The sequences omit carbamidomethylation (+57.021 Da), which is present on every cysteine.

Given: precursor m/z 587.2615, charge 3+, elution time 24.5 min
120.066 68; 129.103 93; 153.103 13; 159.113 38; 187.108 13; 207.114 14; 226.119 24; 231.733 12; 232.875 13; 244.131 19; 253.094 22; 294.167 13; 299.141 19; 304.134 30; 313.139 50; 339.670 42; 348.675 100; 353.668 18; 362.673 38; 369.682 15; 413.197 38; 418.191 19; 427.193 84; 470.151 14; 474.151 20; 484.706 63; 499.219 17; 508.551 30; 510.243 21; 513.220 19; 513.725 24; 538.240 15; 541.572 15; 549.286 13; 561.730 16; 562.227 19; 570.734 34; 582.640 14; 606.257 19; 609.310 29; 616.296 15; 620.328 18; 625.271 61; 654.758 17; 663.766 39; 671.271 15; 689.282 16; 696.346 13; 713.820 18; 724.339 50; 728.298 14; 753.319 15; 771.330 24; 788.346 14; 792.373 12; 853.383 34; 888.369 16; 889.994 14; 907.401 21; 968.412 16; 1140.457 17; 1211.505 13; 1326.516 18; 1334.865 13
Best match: DHRESVEDGDADKSVT
ID confidence: almost certain, 99%
Competing matches: none found
PTMs: none
Calculated mass: 1758.7656 Da
Cleavages seen: 12 of 15
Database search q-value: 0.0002
Measured neutral mass: 1758.763 Da
Stretches of unproven order: D1-H2, R3-E4, K13-S14
Ions assigned: y1 (120.066); y5 (549.286); y6 (620.328); y8 (792.373); y9 (907.401); b2 (253.094); b4 (538.240); b5 (625.271); b5++ (313.139); b6 (724.339); b6++ (362.673); b7 (853.383); b7++ (427.193); b8 (968.412); b8++ (484.706); b9++ (513.220); b10 (1140.457); b10++ (570.734); b11 (1211.505); b11++ (606.257); b12 (1326.516); b12++ (663.766); b14++ (771.330); b5-H2O++ (304.134); b6-H2O++ (353.668); b7-H2O++ (418.191); b10-H2O++ (561.730); b12-H2O++ (654.758); a4 (510.243); a6 (696.346); int(SV-CO) (159.113); int(SV) (187.108); int(DK) (244.131); int(HR) (294.167); b9++ 13C (513.725); b10-H2O++ 13C (562.227)

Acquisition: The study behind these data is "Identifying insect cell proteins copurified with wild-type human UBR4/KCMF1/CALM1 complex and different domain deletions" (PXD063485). The material is from Trichoplusia ni. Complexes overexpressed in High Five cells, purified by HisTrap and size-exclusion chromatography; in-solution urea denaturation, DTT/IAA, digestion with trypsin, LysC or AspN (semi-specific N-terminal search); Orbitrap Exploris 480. The digesting enzyme was Asp-N. Acquired on Orbitrap Exploris 480 with HCD.